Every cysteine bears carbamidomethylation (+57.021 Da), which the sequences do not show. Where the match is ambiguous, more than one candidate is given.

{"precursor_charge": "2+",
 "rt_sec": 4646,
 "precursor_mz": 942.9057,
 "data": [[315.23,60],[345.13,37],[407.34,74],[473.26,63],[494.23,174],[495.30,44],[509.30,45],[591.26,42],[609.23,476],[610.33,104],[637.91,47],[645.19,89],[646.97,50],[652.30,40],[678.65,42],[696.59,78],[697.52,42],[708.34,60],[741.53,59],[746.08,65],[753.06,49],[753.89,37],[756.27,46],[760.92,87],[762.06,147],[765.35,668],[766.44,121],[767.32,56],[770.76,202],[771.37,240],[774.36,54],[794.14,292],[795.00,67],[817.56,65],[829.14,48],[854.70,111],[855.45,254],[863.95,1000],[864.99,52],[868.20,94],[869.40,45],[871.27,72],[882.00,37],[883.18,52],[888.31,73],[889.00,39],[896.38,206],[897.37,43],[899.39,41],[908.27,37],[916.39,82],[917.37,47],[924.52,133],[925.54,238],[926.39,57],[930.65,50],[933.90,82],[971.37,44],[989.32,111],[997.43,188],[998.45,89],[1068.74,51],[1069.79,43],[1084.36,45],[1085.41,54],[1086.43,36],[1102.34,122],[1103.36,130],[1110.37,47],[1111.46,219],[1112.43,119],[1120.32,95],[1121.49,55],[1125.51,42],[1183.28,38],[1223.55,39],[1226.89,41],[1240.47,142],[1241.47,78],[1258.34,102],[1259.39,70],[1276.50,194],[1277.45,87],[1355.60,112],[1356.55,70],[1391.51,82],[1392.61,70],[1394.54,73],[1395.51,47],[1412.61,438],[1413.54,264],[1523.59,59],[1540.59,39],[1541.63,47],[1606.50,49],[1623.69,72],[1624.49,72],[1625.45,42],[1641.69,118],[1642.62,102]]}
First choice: SAWQGDENTMGVN(+0.98)SYPK (almost certain)
Calculated mass: 1883.7996 Da; Intensity explained: 66%; Cleavages seen: 15 of 16; Precursor neutral mass: 1883.797 Da; Order taken from the database: P16-K17
Annotation: y3 (407.34), y4 (494.23), y5 (609.23), y6 (708.34), y7 (765.35), y8 (896.38), y9 (997.43), y10 (1111.46), y11 (1240.47), y12 (1355.60), y13 (1412.61), y14 (1540.59), y14++ (770.76), y15++ (863.95), y16++ (899.39), b3 (345.13), b4 (473.26), b6 (645.19), b7 (774.36), b8 (888.31), b9 (989.32), b10 (1120.32), b12 (1276.50), b13 (1391.51), b15 (1641.69), y5-H2O (591.26), y11-NH3 (1223.55), y13-H2O (1394.54), y14-NH3 (1523.59), b7-H2O (756.27), b8-NH3 (871.27), b9-H2O (971.37), b10-H2O (1102.34), b10-NH3 (1103.36), b15-H2O (1623.69), precursor-H2O++ (933.90), y4 iso1 (495.30), y5 iso1 (610.33), y7 iso1 (766.44), y8 iso1 (897.37), y9 iso1 (998.45), y10 iso1 (1112.43), b10 iso1 (1121.49), y11 iso1 (1241.47), b12 iso1 (1277.45), y12 iso1 (1356.55), b13 iso1 (1392.61), y13 iso1 (1413.54), b15-H2O iso1 (1624.49), b15 iso1 (1642.62)

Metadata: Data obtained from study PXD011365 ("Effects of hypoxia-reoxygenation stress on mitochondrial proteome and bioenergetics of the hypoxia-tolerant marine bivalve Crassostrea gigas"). The origin of the sample is Magallana gigas. Conditions of this sample: material: gill mitochondria; extract: phosphoprotein-enriched mitochondrial proteins. Protease: trypsin. Fragmentation technique: CID. The fragment scans are low resolution (about ±0.5 m/z).